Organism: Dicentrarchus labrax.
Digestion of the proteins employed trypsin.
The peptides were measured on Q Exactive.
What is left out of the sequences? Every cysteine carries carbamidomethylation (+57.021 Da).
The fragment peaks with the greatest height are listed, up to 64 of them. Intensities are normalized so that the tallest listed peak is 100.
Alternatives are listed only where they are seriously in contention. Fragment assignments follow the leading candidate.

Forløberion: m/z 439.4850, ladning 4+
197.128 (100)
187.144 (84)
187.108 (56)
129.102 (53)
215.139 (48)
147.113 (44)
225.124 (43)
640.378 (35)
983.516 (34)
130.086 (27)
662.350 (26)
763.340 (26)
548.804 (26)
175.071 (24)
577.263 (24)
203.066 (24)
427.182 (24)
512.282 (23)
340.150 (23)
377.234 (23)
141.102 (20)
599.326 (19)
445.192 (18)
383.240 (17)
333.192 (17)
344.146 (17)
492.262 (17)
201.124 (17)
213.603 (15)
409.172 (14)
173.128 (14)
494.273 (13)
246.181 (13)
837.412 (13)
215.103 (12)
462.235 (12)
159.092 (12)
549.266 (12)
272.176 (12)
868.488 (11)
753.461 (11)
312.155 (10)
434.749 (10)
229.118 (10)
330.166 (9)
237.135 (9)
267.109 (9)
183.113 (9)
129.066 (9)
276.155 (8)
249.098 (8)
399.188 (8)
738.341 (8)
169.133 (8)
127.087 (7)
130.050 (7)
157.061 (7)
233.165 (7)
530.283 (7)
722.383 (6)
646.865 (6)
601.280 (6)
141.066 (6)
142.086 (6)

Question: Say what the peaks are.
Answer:
147.113 → y1
246.181 → y2
383.240 → y3
512.282 → y4
640.378 → y5
753.461 → y6
377.234 → y6 2+
868.488 → y7
434.749 → y7 2+
983.516 → y8
492.262 → y8 2+
548.804 → y9 2+
599.326 → y10 2+
445.192 → b4
129.102 → y1-H2O
130.086 → y1-NH3
494.273 → y4-H2O
646.865 → y11-H2O 2+
225.124 → b2-H2O
340.150 → b3-H2O
427.182 → b4-H2O
215.139 → a2
330.166 → a3
344.146 → LDD internal

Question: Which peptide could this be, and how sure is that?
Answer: ELDSLTLDDIKEHVK, very high, 99%

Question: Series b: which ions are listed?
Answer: b4.